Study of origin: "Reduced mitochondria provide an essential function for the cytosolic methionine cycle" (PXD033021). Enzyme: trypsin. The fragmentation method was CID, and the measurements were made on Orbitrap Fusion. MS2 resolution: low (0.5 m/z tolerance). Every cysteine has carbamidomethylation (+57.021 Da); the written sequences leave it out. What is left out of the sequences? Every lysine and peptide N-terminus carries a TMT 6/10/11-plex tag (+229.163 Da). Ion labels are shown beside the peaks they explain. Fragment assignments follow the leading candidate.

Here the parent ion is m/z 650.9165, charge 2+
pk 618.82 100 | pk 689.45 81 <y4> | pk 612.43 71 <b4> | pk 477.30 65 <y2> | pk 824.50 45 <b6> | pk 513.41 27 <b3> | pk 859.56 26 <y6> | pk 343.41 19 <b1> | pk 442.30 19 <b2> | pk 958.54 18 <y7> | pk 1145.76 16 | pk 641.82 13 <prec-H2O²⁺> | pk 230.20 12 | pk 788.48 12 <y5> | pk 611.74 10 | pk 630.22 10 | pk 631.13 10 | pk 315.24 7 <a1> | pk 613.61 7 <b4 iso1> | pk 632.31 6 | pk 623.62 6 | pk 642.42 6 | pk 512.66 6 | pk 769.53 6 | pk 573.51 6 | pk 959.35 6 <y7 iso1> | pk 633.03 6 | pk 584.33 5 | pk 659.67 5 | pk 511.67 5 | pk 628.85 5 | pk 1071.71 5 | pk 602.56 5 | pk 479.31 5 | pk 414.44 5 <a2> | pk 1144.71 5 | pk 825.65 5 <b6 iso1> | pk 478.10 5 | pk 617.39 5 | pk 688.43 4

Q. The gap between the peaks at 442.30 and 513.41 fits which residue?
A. The step is 71.11; alanine (A) has residue mass 71.04 and matches it.

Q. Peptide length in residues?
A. Residue count: 8.

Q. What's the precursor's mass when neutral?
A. The value is 1299.818 Da, the product of (m/z − 1.00728) and 2.

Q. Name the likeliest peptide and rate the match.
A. LVAVPDTK (almost certain)

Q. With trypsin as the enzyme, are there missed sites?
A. No site was missed.

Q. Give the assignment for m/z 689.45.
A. m/z 689.45 corresponds to y4, i.e. the last 4 residues (PDTK), charge 1+.